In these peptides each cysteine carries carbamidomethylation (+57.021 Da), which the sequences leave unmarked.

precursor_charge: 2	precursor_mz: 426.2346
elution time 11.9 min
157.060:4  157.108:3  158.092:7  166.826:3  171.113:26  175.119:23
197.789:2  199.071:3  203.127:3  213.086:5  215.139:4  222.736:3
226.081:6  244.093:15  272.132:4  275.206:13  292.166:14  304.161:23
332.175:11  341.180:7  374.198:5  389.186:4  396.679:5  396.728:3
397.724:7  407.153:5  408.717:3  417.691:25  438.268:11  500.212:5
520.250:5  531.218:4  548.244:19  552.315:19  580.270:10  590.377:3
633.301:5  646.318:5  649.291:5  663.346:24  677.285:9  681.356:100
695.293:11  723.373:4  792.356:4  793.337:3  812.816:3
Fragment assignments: 275.206 (y2 +KK); 438.268 (y3 +Y); 552.315 (y4 +N); 681.356 (y5 +E); 341.180 (y5++); 397.724 (y6++ +I); 171.113 (b2 +GI); 663.346 (y5-H2O); 332.175 (y5-H2O++); 226.081 (int(EN-H2O)); 244.093 (int(EN)); 292.166 (int(YK)); 407.153 (int(ENY))
Best match: GIENYKK - 98%
Chemical formula: C38H62N10O12
Monoisotopic mass: 850.4549 Da
Source protein: Inorganic pyrophosphatase (ppa, O67501)
Residues: 168-174
Observed mass: 850.455 Da

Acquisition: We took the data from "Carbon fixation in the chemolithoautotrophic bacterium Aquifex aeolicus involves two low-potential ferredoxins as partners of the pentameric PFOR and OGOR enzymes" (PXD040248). The sample material stems from Aquifex aeolicus. Sample conditions: strain: VF5; material: cells; medium: SME mineral medium with H2/CO2 and thiosulfate; time: late exponential phase; extract: soluble fraction. The digest was prepared with trypsin. Instrument: Q Exactive, HCD.